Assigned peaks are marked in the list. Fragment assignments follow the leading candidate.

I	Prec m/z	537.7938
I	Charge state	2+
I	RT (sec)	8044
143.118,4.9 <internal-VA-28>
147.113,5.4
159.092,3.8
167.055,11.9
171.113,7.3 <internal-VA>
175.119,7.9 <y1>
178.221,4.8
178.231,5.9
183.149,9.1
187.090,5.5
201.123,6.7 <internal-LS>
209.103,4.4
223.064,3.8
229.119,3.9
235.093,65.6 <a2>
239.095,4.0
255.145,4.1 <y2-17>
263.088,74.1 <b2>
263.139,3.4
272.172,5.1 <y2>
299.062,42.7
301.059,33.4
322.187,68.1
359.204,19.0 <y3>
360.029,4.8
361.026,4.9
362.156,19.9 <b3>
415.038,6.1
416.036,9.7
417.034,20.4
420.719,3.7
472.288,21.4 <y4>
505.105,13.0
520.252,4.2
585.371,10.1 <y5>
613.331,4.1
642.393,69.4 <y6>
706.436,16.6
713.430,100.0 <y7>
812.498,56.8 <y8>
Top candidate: C[Methylthio]LVAGLLSPR
Confidence in the match: firm
Formula: C46H83N13O12S2
Theoretical neutral mass: 1073.5726 Da
Precursor error: +0.5 ppm
Matched intensity: 61%
Backbone bonds with an ion: 8 of 9
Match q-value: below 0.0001
Protein match: Protein ELYS (Ahctf1, Q8CJF7)
Residues: 521-530
Taxon: Mus musculus
Neutral mass: 1073.573 Da

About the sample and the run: Sample species: Mus musculus. Experimental condition: strain: TSGFP trophoblast stem cell line; material: trophoblast stem cells; genotype: Tbl1x-3xFlag overexpression; treatment: PD0325901; dose: 3 µM; extract: anti-FLAG co-immunoprecipitation of nuclear extract, on-bead digest; method: Orbitrap Fusion Lumos. Protease for the digest: trypsin. Note that fragmentation was by HCD.